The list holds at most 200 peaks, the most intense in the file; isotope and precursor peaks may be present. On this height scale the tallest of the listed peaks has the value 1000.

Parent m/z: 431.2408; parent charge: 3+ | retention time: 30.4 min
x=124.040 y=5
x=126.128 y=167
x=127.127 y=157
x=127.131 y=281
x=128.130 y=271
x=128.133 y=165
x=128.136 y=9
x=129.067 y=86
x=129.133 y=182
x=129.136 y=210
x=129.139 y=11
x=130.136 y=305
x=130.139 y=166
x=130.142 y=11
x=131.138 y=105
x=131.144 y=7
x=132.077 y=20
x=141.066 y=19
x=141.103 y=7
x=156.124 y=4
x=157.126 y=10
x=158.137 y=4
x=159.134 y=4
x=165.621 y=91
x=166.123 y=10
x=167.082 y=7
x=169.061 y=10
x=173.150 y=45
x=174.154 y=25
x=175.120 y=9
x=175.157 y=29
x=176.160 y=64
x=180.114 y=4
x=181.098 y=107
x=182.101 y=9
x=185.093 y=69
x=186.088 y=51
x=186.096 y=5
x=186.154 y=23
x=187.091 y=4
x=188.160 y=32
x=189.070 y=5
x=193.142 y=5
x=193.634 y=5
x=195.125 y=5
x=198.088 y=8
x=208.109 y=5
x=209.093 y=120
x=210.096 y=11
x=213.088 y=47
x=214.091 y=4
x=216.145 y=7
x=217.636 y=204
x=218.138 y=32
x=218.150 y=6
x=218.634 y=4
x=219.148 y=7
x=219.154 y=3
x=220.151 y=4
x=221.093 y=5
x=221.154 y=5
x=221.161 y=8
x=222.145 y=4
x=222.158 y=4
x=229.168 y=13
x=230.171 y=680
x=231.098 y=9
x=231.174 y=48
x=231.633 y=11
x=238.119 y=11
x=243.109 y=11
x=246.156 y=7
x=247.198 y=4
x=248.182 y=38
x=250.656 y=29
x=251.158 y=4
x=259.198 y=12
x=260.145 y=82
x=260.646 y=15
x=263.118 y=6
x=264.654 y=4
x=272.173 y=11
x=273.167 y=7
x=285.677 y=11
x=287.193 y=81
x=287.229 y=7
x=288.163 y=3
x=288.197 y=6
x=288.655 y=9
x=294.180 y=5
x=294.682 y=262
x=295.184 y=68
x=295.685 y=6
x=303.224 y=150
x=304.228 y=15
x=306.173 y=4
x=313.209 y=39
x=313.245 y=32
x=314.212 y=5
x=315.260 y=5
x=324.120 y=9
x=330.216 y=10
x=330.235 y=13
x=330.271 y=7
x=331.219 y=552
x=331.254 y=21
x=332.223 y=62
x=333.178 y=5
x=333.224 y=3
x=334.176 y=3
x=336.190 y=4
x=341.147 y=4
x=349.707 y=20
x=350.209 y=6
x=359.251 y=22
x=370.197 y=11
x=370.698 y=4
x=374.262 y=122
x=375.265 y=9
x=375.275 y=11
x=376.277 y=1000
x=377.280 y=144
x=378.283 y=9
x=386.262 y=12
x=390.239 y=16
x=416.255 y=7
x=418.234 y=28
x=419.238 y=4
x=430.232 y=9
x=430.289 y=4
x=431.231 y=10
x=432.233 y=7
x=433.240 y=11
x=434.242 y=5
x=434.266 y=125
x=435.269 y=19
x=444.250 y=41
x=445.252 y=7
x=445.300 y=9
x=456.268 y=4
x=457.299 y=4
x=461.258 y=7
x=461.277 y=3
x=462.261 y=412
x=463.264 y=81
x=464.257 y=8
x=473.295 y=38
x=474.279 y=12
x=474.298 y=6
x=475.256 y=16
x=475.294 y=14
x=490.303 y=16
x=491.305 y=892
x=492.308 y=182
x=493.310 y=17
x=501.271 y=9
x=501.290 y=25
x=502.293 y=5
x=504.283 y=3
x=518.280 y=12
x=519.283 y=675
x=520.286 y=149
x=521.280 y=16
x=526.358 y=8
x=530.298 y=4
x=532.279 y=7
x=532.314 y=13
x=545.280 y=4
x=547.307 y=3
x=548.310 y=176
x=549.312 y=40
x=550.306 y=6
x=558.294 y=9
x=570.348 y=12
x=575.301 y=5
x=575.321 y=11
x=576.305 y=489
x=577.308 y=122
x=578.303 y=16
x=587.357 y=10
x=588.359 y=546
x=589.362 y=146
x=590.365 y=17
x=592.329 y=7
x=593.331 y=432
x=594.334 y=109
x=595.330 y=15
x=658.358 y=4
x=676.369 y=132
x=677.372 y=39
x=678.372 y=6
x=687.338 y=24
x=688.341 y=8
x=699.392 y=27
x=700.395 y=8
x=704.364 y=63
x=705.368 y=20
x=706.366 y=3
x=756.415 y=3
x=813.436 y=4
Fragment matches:
* 376.277 = y1 +K(+229.16)
* 491.305 = y2 +D
* 246.156 = y2 2+
* 588.359 = y3 +P
* 294.682 = y3 2+
* 331.219 = b1 +(+229.16)-T
* 462.261 = b2 +M
* 519.283 = b3 +G
* 576.305 = b4 +G
* 704.364 = b5 +Q
* 359.251 = y1-NH3
* 473.295 = y2-H2O
* 474.279 = y2-NH3
* 570.348 = y3-H2O
* 285.677 = y3-H2O 2+
* 699.392 = y4-NH3
* 349.707 = y4-H2O 2+
* 756.415 = y5-NH3
* 813.436 = y6-NH3
* 444.250 = b2-H2O
* 501.271 = b3-H2O
* 558.294 = b4-H2O
* 687.338 = b5-NH3
* 303.224 = a1
* 434.266 = a2
* 548.310 = a4
* 676.369 = a5
* 185.093 = PD-CO internal
* 186.088 = GQ internal
* 189.070 = MG internal
* 213.088 = PD internal
* 243.109 = GGQ internal
* 341.147 = QPD internal
* 230.171 = whole tag
* 126.128 = reporter
* 127.127 = reporter
* 127.131 = reporter
* 128.130 = reporter
* 128.133 = reporter
* 128.136 = reporter
* 129.133 = reporter
* 129.136 = reporter
* 129.139 = reporter
* 130.136 = reporter
* 130.139 = reporter
* 130.142 = reporter
* 131.138 = reporter
* 131.144 = reporter
* 186.096 = PD-CO internal isotope
* 187.091 = GQ internal isotope
* 214.091 = PD internal isotope
* 231.174 = whole tag isotope
* 295.184 = y3 2+ isotope
* 295.685 = y3 2+ 2nd isotope
* 304.228 = a1 isotope
* 332.223 = b1 isotope
* 333.224 = b1 2nd isotope
* 350.209 = y4-H2O 2+ isotope
* 377.280 = y1 isotope
* 378.283 = y1 2nd isotope
* 435.269 = a2 isotope
* 445.252 = b2-H2O isotope
* 463.264 = b2 isotope
* 474.298 = y2-H2O isotope
* 492.308 = y2 isotope
* 493.310 = y2 2nd isotope
* 520.286 = b3 isotope
* 549.312 = a4 isotope
* 577.308 = b4 isotope
* 589.362 = y3 isotope
* 590.365 = y3 2nd isotope
* 677.372 = a5 isotope
* 678.372 = a5 2nd isotope
* 688.341 = b5-NH3 isotope
* 700.395 = y4-NH3 isotope
* 705.368 = b5 isotope
* 706.366 = b5 2nd isotope
Suggested sequence: (+229.16)-TMGGQPDK(+229.16)
Assignment confidence: confident
Cleavages seen: 7 of 7; Taxon: Drosophila melanogaster; Order taken from the database: none

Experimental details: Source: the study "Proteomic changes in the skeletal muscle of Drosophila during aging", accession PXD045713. Derived from Drosophila melanogaster. The sample: run type: fraction series; strain: w1118; material: thorax (skeletal muscle), male; mixed conditions: age 1 week and 8 weeks; fraction: 15. The proteins were cleaved with trypsin. Instrument: Orbitrap Fusion; fragmentation: HCD.